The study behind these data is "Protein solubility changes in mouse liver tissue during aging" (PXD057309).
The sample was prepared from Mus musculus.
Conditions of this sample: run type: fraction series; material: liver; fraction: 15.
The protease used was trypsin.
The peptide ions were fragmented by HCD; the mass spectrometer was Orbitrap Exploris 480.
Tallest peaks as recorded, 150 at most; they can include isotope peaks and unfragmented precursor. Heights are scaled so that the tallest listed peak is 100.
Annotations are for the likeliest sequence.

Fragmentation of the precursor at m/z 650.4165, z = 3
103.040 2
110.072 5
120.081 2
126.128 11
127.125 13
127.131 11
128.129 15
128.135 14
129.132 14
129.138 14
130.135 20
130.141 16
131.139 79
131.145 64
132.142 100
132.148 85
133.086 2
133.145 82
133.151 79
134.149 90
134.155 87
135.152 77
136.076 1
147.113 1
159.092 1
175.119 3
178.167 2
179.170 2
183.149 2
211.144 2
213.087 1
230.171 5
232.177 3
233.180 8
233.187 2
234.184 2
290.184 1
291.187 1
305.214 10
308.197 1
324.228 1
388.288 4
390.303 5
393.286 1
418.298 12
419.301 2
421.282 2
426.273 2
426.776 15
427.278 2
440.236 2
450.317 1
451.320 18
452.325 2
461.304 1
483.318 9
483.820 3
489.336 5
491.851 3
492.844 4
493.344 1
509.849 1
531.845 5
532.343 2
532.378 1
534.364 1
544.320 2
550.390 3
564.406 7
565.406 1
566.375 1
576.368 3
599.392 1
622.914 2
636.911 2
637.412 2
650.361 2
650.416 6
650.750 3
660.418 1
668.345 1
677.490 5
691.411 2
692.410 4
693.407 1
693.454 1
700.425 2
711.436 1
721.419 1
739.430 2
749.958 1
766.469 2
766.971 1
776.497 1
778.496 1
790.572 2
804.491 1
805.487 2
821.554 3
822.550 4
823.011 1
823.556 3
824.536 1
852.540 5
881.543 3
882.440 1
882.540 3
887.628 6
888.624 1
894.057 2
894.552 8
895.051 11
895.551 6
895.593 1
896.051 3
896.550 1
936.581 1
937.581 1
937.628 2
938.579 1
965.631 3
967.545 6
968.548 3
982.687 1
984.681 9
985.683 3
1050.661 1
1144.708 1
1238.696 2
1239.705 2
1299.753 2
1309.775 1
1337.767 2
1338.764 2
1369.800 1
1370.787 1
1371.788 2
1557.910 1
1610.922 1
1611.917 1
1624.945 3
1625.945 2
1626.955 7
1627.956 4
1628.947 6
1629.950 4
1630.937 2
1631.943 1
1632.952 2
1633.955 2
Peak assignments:
mz,ion
126.128,reporter ion
127.125,reporter ion
127.131,reporter ion
128.129,reporter ion
128.135,reporter ion
129.132,reporter ion
129.138,reporter ion
130.135,reporter ion
130.141,reporter ion
131.139,reporter ion
131.145,reporter ion
132.142,reporter ion
132.148,reporter ion
133.145,reporter ion
133.151,reporter ion
134.149,reporter ion
134.155,reporter ion
135.152,reporter ion
136.076,imm(Y)
305.214,intact tag
390.303,a1
418.298,b1
419.301,b1 13C
451.320,y1
452.325,y1 13C
489.336,b2
491.851,y3^2
532.378,y2-H2O
550.390,y2
576.368,b3
650.416,precursor^3
650.750,precursor^3 13C
691.411,b7-H2O^2
700.425,b7^2
711.436,a4
721.419,b4-H2O
739.430,b4
749.958,b8^2
766.469,y8^2
766.971,y8^2 13C
967.545,b6
968.548,b6 13C
982.687,y3
Proposed peptides:
#1 (tmtpro)-LASYLDK(tmtpro)VK(tmtpro) (99%)
Modifications: a TMTpro tag on the N-terminus, a TMTpro tag on K7 and a TMTpro tag on K9
Formula: C72[13C]21H156N14[15N]6O23
Error: +5.0 ppm
Cleavages seen: 7 of 8
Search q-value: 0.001
Protein match: Keratin, type I cytoskeletal 18 (Krt18, P05784)
Organism: Mus musculus
Residues whose order the peaks leave open: L5-D6
Further peaks fit a co-eluting peptide: (tmtpro)-K(tmtpro)DLPPLLLK(tmtpro)/3 at m/z 650.44, with y2 564.406, y3 677.490, y4 790.572, b2 852.540, y5 887.628, b3 965.631, y6 984.681